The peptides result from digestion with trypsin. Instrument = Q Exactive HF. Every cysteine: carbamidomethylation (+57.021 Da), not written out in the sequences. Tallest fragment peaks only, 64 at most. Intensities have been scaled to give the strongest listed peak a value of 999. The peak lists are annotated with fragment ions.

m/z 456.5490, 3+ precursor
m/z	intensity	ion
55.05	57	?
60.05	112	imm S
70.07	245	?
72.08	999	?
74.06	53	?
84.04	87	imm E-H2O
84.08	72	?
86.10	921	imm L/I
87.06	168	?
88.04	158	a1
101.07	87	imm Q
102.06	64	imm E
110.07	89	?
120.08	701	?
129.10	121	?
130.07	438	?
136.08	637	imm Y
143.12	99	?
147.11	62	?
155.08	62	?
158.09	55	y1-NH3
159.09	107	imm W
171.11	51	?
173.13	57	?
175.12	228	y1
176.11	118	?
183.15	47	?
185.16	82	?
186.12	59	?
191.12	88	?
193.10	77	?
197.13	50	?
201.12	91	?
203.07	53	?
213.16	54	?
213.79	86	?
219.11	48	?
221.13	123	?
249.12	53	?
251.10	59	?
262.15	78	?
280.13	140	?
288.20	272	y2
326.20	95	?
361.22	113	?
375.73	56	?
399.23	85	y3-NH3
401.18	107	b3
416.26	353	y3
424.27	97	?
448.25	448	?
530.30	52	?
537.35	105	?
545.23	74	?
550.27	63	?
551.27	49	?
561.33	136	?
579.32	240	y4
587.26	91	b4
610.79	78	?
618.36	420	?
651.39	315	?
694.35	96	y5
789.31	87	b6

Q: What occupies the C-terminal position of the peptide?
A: R (arginine).

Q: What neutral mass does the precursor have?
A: 1366.625 Da; that is (m/z − 1.00728) times 3.

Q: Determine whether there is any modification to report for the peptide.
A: No reportable modification.

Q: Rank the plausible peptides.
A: DREWSDYQLR (confidence 99%)

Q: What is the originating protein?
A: Glycogen debranching enzyme (CNAG_04879, J9VS96), residues 1422 to 1431.

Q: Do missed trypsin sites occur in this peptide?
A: missed=1; after R2.